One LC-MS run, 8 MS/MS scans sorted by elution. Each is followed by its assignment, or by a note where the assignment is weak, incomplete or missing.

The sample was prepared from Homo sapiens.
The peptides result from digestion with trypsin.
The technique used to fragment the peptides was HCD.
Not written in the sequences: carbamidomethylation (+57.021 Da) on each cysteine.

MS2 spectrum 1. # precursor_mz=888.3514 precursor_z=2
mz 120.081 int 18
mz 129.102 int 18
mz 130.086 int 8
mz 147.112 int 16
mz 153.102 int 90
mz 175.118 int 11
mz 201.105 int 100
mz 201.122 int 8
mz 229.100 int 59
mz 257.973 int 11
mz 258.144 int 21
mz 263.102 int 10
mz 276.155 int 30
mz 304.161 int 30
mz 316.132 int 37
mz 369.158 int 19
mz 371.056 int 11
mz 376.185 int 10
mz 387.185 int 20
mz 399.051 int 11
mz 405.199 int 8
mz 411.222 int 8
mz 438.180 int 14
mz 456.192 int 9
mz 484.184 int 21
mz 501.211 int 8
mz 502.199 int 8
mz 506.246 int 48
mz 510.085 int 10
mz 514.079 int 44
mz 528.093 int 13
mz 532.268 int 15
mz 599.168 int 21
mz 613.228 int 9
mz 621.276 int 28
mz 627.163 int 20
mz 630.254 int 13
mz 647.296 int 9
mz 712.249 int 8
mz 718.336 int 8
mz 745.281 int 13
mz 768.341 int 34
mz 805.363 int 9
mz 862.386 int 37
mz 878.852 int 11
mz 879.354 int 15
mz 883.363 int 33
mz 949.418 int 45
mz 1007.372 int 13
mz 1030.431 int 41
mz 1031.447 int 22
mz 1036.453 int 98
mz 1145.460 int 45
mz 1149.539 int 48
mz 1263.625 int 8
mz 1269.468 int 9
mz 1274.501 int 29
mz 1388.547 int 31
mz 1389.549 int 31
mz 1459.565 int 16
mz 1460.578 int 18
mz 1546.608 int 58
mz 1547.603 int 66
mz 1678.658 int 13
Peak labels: 147.11 is y1, 276.16 is y2, 405.20 is y3, 506.25 is y4, 621.28 is y5, 768.34 is y6, 883.36 is y7, 1030.43 is y8, 1145.46 is y9, 1274.50 is y10, 1388.55 is y11, 1546.61 is y13, 229.10 is b2, 316.13 is b3, 501.21 is b5, 630.25 is b6, 745.28 is b7, 1007.37 is b9, 1269.47 is b11, 129.10 is y1-H2O, 130.09 is y1-NH3, 258.14 is y2-H2O, 387.19 is y3-H2O, 369.16 is b4-H2O, 484.18 is b5-NH3, 613.23 is b6-NH3, 201.11 is a2, 878.85 is prec-H2O++, 263.10 is internal-DF, 120.08 is imm. F, 879.35 is prec-H2O++ isotope, 1389.55 is y11 isotope, 1547.60 is y13 isotope
First choice: PMSANEDFDFDTEEK at M+1
Estimated probability: 90%

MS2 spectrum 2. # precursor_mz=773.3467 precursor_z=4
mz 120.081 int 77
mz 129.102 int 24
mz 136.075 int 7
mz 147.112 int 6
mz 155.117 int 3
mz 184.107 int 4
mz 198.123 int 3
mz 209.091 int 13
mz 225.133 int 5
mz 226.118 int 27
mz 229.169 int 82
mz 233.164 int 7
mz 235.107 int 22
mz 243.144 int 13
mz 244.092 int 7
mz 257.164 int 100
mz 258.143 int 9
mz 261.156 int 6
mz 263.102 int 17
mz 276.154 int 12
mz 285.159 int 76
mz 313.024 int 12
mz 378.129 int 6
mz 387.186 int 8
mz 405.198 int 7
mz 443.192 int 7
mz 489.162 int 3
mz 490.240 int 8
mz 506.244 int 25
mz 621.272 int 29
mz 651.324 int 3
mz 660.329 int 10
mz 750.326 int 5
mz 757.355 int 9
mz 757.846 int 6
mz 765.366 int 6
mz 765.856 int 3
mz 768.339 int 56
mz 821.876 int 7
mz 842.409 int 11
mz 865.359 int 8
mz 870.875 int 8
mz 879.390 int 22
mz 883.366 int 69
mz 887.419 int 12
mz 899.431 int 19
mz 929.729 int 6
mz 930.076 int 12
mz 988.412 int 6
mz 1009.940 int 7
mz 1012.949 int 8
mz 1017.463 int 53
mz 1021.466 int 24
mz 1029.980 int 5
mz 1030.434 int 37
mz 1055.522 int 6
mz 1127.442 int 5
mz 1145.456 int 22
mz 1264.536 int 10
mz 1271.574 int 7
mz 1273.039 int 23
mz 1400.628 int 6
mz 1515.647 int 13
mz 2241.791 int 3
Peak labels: 147.11 is y1, 276.15 is y2, 405.20 is y3, 506.24 is y4, 621.27 is y5, 768.34 is y6, 883.37 is y7, 1030.43 is y8, 1145.46 is y9, 1273.04 is y22++, 929.73 is y24+++, 258.14 is y2-H2O, 387.19 is y3-H2O, 750.33 is y6-H2O, 865.36 is y7-H2O, 1127.44 is y9-H2O, 1055.52 is b9-H2O, 129.10 is a1, 378.13 is internal-DFD, 120.08 is imm. F
First choice: [Carbamyl]-LFNKPSIDDSRPMSANEDFDFDTEEK
Estimated probability: 90%

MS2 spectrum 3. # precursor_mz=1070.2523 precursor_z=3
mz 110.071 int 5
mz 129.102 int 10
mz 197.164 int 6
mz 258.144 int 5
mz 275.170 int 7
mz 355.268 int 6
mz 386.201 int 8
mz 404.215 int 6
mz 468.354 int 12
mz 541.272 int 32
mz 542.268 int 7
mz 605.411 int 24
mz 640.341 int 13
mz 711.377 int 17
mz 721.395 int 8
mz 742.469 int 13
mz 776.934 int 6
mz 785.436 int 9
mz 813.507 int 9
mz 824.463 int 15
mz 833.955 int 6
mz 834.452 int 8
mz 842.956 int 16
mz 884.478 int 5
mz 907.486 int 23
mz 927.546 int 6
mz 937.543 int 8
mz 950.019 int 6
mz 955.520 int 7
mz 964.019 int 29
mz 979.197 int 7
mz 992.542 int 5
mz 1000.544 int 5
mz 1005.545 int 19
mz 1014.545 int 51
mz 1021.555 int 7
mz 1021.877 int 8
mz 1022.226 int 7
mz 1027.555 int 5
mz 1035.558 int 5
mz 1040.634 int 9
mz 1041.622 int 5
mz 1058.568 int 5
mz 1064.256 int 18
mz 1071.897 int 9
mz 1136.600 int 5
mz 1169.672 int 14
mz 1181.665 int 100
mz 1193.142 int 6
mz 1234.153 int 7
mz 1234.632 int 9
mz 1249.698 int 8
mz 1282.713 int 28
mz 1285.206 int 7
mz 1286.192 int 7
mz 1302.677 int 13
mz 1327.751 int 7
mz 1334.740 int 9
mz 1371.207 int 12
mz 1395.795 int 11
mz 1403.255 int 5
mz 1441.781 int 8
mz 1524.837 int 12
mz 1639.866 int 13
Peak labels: 275.17 is y2, 404.22 is y3, 541.27 is y4, 640.34 is y5, 711.38 is y6, 824.46 is y7, 937.54 is y8, 1181.67 is y10, 1282.71 is y11, 1395.80 is y12, 1524.84 is y13, 1639.87 is y14, 884.48 is y15++, 1234.15 is y22++, 1302.68 is y23++, 1371.21 is y24++, 1027.56 is y27+++, 355.27 is b3, 468.35 is b4, 605.41 is b5, 742.47 is b6, 813.51 is b7, 927.55 is b8, 1040.63 is b9, 1169.67 is b10, 1327.75 is b12, 1441.78 is b13, 721.40 is b13++, 785.44 is b14++, 842.96 is b15++, 907.49 is b16++, 964.02 is b17++, 1014.55 is b18++, 1136.60 is b20++, 1193.14 is b21++, 1249.70 is b22++, 1285.21 is b23++, 1334.74 is b24++, 1403.26 is b25++, 129.10 is y1-H2O, 258.14 is y2-NH3, 386.20 is y3-H2O, 776.93 is b14-NH3++, 833.96 is b15-H2O++, 834.45 is b15-NH3++, 955.52 is b17-NH3++, 1005.55 is b18-H2O++, 1064.26 is prec-H2O+++, 110.07 is imm. H
First choice: KLLLHHANIESANKDELTPFLLAVHEQK
Estimated probability: 99%

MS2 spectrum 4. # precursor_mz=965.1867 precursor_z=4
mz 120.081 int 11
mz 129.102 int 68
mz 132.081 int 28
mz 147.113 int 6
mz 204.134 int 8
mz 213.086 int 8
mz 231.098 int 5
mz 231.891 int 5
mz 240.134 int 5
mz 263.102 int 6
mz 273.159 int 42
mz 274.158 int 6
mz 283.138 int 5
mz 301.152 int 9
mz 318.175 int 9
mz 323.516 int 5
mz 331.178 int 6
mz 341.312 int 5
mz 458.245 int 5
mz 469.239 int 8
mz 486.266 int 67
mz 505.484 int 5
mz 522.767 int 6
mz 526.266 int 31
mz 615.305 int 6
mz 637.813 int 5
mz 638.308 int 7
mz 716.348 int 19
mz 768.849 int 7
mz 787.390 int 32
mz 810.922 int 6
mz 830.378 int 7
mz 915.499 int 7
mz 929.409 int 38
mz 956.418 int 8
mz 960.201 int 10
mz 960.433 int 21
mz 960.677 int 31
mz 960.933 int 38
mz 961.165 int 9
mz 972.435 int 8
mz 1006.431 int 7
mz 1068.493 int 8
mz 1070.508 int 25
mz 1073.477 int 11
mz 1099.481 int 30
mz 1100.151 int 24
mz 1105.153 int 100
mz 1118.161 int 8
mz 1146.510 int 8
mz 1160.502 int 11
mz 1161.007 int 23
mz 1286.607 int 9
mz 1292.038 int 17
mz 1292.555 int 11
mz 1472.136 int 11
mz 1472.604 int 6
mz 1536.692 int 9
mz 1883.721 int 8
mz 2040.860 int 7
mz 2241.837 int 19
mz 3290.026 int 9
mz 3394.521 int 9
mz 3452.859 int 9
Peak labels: 147.11 is y1, 204.13 is y2, 318.18 is y3, 486.27 is y5, 615.31 is y6, 716.35 is y7, 787.39 is y8, 915.50 is y9, 458.25 is y9++, 522.77 is y10++, 637.81 is y12++, 1536.69 is y14, 768.85 is y14++, 929.41 is y25+++, 1105.15 is y30+++, 273.16 is b4++, 1292.56 is b22++, 1472.14 is b25++, 129.10 is y1-H2O, 301.15 is y3-NH3, 469.24 is y5-NH3, 960.68 is prec-H2O++++, 960.93 is prec-NH3++++, 213.09 is internal-TE-H2O, 231.10 is internal-TE, 263.10 is internal-DF, 283.14 is internal-PAN, 120.08 is imm. F
First choice: [Acetyl]-LFNKPSIDDSRPMSANEDFDFDTEEKATEPANGK
Estimated probability: 90%

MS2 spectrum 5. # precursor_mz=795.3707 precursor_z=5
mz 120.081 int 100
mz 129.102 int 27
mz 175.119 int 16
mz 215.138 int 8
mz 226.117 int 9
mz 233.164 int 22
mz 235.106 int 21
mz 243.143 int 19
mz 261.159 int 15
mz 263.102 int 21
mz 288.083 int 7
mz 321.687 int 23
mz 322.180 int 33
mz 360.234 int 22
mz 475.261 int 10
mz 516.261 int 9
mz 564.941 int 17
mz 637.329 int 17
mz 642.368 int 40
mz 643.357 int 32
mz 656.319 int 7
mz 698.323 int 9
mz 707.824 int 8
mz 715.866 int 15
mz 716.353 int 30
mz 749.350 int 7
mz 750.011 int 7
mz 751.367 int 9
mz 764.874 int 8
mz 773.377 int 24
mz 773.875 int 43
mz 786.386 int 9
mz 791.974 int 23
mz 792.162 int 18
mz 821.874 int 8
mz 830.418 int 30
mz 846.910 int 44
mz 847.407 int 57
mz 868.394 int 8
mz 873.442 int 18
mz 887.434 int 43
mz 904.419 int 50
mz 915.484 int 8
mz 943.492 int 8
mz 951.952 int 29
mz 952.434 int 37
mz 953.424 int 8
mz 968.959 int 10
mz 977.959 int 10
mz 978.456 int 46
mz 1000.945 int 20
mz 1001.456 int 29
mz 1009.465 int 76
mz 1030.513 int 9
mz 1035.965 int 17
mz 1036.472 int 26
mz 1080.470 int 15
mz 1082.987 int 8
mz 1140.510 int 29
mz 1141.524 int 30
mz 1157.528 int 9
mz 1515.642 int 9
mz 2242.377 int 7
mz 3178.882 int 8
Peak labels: 175.12 is y1, 360.23 is y3, 642.37 is y6, 321.69 is y6++, 943.49 is y9, 715.87 is y13++, 773.38 is y14++, 846.91 is y15++, 564.94 is y15+++, 904.42 is y16++, 977.96 is y17++, 952.43 is y25+++, 261.16 is b2, 915.48 is b8, 1030.51 is b9, 637.33 is b11++, 751.37 is b13++, 830.42 is b15++, 887.43 is b16++, 951.95 is b17++, 1009.47 is b18++, 1082.99 is b19++, 1140.51 is b20++, 764.87 is y14-NH3++, 968.96 is y17-H2O++, 243.14 is b4-H2O++, 786.39 is b14-NH3++, 1000.95 is b18-NH3++, 233.16 is a2, 235.11 is internal-DF-CO, 263.10 is internal-DF, 120.08 is imm. F, 773.88 is y14++ isotope, 847.41 is y15++ isotope, 978.46 is y17++ isotope
First choice: LFNKPSIDDSRPMSANEDFDFDTEEKATEPANGKR at M+1
Estimated probability: 55%
Other possibilities: LFNKPSIDDSRPMSANEDFDFDTEEKATEPAN[Deamidated]GKR (35%)

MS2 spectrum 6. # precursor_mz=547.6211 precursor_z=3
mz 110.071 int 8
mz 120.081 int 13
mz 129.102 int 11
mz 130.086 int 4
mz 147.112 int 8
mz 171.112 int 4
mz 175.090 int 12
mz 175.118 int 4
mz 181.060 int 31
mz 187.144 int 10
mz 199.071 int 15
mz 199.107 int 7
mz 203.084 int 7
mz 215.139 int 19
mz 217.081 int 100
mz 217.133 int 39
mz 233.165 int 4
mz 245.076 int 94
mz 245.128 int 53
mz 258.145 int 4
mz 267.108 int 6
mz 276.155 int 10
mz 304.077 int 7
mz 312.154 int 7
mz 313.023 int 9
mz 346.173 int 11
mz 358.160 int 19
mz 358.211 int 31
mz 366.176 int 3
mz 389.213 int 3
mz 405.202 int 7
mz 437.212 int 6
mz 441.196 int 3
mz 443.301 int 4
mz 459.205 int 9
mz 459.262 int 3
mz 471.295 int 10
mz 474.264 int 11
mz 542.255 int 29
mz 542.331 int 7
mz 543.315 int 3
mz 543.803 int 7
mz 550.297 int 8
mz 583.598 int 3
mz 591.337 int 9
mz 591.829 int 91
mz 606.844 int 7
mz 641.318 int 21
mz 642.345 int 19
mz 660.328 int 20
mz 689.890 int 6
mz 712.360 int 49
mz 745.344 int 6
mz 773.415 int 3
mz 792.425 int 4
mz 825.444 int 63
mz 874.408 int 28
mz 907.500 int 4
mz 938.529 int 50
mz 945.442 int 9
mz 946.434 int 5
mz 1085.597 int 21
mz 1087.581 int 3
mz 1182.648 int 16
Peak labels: 147.11 is y1, 276.16 is y2, 405.20 is y3, 542.26 is y4, 641.32 is y5, 712.36 is y6, 825.44 is y7, 938.53 is y8, 1085.60 is y9, 1182.65 is y10, 591.83 is y10++, 642.35 is y11++, 245.08 is b2, 358.16 is b3, 459.21 is b4, 129.10 is y1-H2O, 130.09 is y1-NH3, 258.15 is y2-H2O, 689.89 is y12-H2O++, 441.20 is b4-H2O, 217.08 is a2, 171.11 is internal-AV, 187.14 is internal-LT-CO, 199.11 is internal-TP, 215.14 is internal-LT, 217.13 is internal-PF-CO, 245.13 is internal-PF, 267.11 is internal-HE, 346.17 is internal-TPF, 358.21 is internal-PFL, 366.18 is internal-VHE, 437.21 is internal-AVHE, 459.26 is internal-LTPF, 471.30 is internal-PFLL, 542.33 is internal-PFLLA, 110.07 is imm. H, 120.08 is imm. F
First choice: DELTPFLLAVHEQ[Deamidated]K
Estimated probability: 99%

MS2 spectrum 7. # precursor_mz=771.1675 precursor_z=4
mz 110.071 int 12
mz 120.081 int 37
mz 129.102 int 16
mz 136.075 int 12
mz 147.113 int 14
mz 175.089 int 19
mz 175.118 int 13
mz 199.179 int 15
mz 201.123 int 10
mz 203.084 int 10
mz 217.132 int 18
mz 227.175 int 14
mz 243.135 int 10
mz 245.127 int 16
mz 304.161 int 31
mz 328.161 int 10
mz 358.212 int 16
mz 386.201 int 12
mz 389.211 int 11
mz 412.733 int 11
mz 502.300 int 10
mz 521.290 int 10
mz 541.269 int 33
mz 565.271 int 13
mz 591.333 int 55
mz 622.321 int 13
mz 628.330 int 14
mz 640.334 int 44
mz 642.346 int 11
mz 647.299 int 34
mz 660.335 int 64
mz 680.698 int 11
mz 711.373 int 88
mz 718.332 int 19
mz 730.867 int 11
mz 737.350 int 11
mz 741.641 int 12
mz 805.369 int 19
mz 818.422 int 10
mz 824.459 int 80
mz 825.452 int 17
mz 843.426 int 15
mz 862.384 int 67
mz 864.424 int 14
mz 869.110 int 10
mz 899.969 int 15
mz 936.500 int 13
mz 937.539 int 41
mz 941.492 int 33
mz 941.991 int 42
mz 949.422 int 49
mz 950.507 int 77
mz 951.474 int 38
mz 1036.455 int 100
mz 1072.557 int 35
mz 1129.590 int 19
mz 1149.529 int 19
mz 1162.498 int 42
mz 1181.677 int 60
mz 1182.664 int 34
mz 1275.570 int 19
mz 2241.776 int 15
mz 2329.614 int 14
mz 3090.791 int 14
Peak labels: 147.11 is y1, 541.27 is y4, 640.33 is y5, 711.37 is y6, 824.46 is y7, 412.73 is y7++, 937.54 is y8, 1181.68 is y10, 591.33 is y10++, 941.49 is y16++, 680.70 is y18+++, 227.18 is b2, 521.29 is b9++, 843.43 is b15++, 899.97 is b16++, 950.51 is b17++, 1072.56 is b19++, 129.10 is y1-H2O, 386.20 is y3-H2O, 622.32 is y5-H2O, 941.99 is b17-NH3++, 199.18 is a2, 217.13 is internal-PF-CO, 245.13 is internal-PF, 358.21 is internal-PFL, 110.07 is imm. H, 120.08 is imm. F
First choice: LLLHHANIESANKDELTPFLLAVHEQK at M+1
Estimated probability: 90%

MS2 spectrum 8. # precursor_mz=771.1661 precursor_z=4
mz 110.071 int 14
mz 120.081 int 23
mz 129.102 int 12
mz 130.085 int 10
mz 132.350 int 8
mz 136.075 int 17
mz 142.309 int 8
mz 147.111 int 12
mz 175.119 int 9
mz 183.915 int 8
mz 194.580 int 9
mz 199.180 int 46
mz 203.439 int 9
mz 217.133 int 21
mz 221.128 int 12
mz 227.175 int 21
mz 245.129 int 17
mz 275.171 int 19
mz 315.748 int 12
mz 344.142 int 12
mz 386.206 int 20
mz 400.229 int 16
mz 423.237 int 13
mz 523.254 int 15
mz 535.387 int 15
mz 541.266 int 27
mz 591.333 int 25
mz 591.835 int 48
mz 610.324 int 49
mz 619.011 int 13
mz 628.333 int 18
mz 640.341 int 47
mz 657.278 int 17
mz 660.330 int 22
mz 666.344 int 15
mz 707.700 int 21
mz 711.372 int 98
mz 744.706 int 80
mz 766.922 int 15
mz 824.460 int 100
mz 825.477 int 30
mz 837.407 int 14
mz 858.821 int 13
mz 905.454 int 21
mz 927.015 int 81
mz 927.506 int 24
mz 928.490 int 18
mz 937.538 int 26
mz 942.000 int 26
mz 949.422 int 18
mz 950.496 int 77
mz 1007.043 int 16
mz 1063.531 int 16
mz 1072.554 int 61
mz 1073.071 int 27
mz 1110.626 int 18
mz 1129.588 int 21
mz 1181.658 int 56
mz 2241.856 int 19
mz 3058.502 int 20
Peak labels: 147.11 is y1, 275.17 is y2, 541.27 is y4, 640.34 is y5, 711.37 is y6, 824.46 is y7, 937.54 is y8, 1181.66 is y10, 591.33 is y10++, 227.18 is b2, 400.23 is b7++, 950.50 is b17++, 666.34 is b18+++, 1072.55 is b19++, 129.10 is y1-H2O, 130.09 is y1-NH3, 386.21 is y3-H2O, 523.25 is y4-H2O, 942.00 is b17-NH3++, 1063.53 is b19-H2O++, 199.18 is a2, 217.13 is internal-PF-CO, 245.13 is internal-PF, 110.07 is imm. H, 120.08 is imm. F, 591.84 is y10++ isotope
First choice: LLLHHANIESANKDELTPFLLAVHEQK at M+1
Estimated probability: 85%